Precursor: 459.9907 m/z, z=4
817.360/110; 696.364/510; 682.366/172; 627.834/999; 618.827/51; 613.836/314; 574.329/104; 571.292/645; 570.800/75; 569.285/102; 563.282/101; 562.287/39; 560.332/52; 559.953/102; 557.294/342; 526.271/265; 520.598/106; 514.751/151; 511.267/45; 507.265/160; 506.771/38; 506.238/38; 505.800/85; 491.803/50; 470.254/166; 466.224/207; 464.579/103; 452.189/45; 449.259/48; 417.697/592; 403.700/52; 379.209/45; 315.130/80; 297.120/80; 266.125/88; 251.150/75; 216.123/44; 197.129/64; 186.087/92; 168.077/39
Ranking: {"LFPVTEEDPILSSFSR": 0.60, "anything else": 0.40}
Measured neutral mass: 1835.934 Da
Ions assigned:
817.360/110 = n/a; 696.364/510 = y(6); 682.366/172 = n/a; 627.834/999 = n/a; 618.827/51 = n/a; 613.836/314 = n/a; 574.329/104 = n/a; 571.292/645 = n/a; 570.800/75 = n/a; 569.285/102 = n/a; 563.282/101 = n/a; 562.287/39 = n/a; 560.332/52 = n/a; 559.953/102 = n/a; 557.294/342 = n/a; 526.271/265 = n/a; 520.598/106 = n/a; 514.751/151 = n/a; 511.267/45 = y(9)++; 507.265/160 = n/a; 506.771/38 = n/a; 506.238/38 = n/a; 505.800/85 = n/a; 491.803/50 = n/a; 470.254/166 = n/a; 466.224/207 = n/a; 464.579/103 = n/a; 452.189/45 = n/a; 449.259/48 = n/a; 417.697/592 = n/a; 403.700/52 = n/a; 379.209/45 = n/a; 315.130/80 = n/a; 297.120/80 = n/a; 266.125/88 = n/a; 251.150/75 = n/a; 216.123/44 = n/a; 197.129/64 = n/a; 186.087/92 = n/a; 168.077/39 = n/a

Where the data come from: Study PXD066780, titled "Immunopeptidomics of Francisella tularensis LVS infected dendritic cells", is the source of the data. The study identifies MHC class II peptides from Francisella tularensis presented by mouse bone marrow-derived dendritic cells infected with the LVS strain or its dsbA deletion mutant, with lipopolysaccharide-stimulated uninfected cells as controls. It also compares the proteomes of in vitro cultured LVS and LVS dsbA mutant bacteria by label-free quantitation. These are peptides measured without any protease digest. Instrument used: Q Exactive.